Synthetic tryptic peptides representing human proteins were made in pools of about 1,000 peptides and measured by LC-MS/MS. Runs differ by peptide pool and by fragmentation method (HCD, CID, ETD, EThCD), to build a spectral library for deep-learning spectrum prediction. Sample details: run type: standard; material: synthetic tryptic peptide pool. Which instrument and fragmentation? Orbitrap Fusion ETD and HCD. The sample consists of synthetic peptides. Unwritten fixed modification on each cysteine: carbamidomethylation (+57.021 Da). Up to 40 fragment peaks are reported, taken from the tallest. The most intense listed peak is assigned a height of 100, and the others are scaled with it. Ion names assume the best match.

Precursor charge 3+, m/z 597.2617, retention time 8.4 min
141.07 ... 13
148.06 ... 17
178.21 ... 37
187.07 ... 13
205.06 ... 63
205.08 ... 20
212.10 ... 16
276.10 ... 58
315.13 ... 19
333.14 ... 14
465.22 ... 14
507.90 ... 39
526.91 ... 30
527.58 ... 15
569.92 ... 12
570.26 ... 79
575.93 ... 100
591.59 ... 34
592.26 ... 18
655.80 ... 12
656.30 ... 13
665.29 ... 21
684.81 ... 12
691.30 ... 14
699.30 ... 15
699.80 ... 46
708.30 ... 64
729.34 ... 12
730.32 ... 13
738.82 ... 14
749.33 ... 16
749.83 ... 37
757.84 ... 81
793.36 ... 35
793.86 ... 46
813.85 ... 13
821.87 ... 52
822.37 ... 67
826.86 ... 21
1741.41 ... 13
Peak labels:
- 141.07: b2-64
- 148.06: y1
- 187.07: y2-18
- 205.06: b2
- 205.08: y2
- 212.10: b3-64
- 276.10: b3
- 315.13: y3-18
- 333.14: y3
- 575.93: prec-64^3+
- 591.59: prec-17^3+
- 656.30: b12-18^2+
- 665.29: b12^2+
- 699.30: y6
- 699.80: y12-17^2+
- 708.30: y12^2+
- 749.33: y13-17^2+
- 757.84: y13^2+
- 793.36: b14^2+
- 793.86: b14^2+ isotope
- 821.87: b15^2+
- 822.37: b15^2+ isotope
Best match: M(ox)GAVSCRQGQHTQQGE
Probability correct: 0.99
Modifications: oxidation on M1 | Elemental formula: C68H112N26O27S2 | Monoisotopic mass: 1788.7632 Da | Error: +0.1 ppm | Cleavages seen: 8 of 15 | Neutral mass: 1788.763 Da | Peptide ends: one end was not made by the enzyme